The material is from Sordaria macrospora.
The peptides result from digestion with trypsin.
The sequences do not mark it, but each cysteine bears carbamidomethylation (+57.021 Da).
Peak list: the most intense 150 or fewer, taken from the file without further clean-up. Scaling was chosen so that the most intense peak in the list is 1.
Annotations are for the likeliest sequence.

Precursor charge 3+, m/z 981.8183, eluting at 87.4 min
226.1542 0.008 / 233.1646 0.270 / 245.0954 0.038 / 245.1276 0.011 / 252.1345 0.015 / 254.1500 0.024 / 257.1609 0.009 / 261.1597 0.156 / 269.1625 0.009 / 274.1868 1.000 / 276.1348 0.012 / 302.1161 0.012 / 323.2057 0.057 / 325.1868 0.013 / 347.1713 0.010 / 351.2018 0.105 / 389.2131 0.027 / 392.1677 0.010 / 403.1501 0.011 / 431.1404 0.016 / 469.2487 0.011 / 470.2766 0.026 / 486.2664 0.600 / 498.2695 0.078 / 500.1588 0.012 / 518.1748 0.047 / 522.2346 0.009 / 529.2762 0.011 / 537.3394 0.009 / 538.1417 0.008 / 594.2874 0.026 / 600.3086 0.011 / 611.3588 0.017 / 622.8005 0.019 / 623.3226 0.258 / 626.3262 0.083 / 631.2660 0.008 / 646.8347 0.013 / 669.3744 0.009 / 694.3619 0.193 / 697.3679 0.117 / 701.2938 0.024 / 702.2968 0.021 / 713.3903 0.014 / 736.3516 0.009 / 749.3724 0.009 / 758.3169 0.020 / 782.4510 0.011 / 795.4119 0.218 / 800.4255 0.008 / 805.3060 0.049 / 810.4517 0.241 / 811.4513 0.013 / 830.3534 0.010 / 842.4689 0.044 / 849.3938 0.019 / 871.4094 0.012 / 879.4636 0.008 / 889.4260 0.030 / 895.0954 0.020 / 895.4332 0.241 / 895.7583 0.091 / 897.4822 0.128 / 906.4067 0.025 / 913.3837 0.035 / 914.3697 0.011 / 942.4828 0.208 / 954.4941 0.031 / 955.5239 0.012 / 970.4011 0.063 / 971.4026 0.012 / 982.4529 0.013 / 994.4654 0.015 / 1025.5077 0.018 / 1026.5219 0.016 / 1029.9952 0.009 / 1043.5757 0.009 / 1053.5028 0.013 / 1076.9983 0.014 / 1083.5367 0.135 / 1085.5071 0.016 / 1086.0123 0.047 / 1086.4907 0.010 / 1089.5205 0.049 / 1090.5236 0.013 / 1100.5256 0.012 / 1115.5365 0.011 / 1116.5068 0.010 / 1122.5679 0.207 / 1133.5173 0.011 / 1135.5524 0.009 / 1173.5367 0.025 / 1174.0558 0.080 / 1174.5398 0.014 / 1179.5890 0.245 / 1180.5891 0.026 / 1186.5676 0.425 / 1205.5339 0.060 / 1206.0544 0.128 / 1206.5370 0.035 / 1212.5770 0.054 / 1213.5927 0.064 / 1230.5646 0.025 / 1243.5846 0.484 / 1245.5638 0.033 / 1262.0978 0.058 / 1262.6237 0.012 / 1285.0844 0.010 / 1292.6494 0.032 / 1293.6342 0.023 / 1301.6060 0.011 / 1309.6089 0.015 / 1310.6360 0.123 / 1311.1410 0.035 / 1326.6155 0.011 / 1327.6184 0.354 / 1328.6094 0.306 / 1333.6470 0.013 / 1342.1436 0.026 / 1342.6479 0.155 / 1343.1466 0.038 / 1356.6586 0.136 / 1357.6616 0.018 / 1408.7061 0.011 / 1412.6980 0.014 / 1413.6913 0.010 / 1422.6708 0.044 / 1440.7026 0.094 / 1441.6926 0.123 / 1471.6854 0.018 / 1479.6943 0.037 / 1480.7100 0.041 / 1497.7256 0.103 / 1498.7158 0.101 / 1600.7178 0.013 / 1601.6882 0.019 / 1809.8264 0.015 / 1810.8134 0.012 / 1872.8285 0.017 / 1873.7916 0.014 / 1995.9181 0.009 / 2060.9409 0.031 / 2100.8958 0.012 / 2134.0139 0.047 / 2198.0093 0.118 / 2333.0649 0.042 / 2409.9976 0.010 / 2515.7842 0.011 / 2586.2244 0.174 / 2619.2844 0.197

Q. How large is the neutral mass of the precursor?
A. From (m/z − 1.00728) × 3 we get 2942.433 Da.

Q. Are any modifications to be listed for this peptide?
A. Yes, oxidation on M19.

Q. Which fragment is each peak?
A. y2+ +VR at 274.1868 | y3+ +D at 389.2131 | y4+ +P at 486.2664 | y5+ +H at 623.3226 | y6+ +A at 694.3619 | y7+ +T at 795.4119 | y8+ +F at 942.4828 | y9+ +M[+15.9949] at 1089.5205 | y10+ +P at 1186.5676 | y11+ +G at 1243.5846 | y12+ +L at 1356.6586 | y13+ +D at 1471.6854 | y13++ at 736.3516 | y14+ +E at 1600.7178 | y21+ at 2333.0649 | y24+ +PGV at 2586.2244 | y24++ at 1293.6342 | y25++ +P at 1342.1436 | y25+++ at 895.0954 | b2+ +IF at 261.1597 | b6+ at 611.3588 | y2-NH3+ at 257.1609 | y4-NH3+ at 469.2487 | y9-CH4SO+ at 1025.5077 | y10-CH4SO+ at 1122.5679 | y11-CH4SO+ at 1179.5890 | y17-CH4SO+ at 1809.8264 | y24-NH3++ at 1285.0844 | y25-CH4SO+ at 2619.2844 | y25-NH3++ at 1333.6470 | b25-H2O++ at 1326.6155 | a2+ at 233.1646 | int PM[+15.9949] at 245.0954 | int FP at 245.1276 | int PPG at 252.1345 | int PGV at 254.1500 | int FQ at 276.1348 | int GPM[+15.9949] at 302.1161 | int FQA at 347.1713 | int PPGV at 351.2018 | int GEED at 431.1404 | int PPGVF at 498.2695 | int PGVFQ at 529.2762 | int PGVFQA at 600.3086 | int PPGVFQ at 626.3262 | y9+ isotope at 1090.5236 | y11-CH4SO+ isotope at 1180.5891 | y12+ isotope at 1357.6616

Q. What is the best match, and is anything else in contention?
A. IFPPGVFQALSGEEDLGPM[+15.9949]FTAHPDVR
Match probability: 0.99